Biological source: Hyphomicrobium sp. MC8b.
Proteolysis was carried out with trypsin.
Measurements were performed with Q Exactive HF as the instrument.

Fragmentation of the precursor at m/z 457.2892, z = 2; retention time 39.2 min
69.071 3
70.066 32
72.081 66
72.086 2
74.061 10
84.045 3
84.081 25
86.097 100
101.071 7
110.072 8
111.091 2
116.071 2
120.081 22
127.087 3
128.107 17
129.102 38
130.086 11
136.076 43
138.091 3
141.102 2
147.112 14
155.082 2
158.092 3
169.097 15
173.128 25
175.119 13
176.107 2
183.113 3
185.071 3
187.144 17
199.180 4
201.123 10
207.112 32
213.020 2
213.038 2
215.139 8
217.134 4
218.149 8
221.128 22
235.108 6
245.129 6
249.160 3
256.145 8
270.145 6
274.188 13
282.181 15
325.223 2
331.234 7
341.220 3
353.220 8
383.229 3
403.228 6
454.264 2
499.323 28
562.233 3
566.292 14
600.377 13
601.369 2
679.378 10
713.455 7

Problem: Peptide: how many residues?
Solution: 9 residues in total.

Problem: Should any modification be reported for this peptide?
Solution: Modifications to report: none.

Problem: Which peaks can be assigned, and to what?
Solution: 147.11 y1, 218.15 y2, 331.23 y3, 499.32 y5, 600.38 y6, 713.46 y7, 201.12 b2, 129.10 y1-H2O, 130.09 y1-NH3, 183.11 b2-H2O, 173.13 a2, 141.10 internal PA-CO, 169.10 internal PA, 187.14 internal TI-CO, 215.14 internal TI, 270.15 internal TPA, 282.18 internal PAI, 353.22 internal PAIA, 383.23 internal ITPA, 70.07 imm(P), 72.08 imm(V), 74.06 imm(T), 84.08 imm(K-NH3), 86.10 imm(L/I)

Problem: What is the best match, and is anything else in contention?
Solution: VTITPAIAK (99%)

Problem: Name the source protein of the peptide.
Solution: Peptidoglycan glycosyltransferase (SAMN04488557_1239, A0A1I7N406, Hyphomicrobium facile), residues 86 to 94.

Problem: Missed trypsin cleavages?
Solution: No.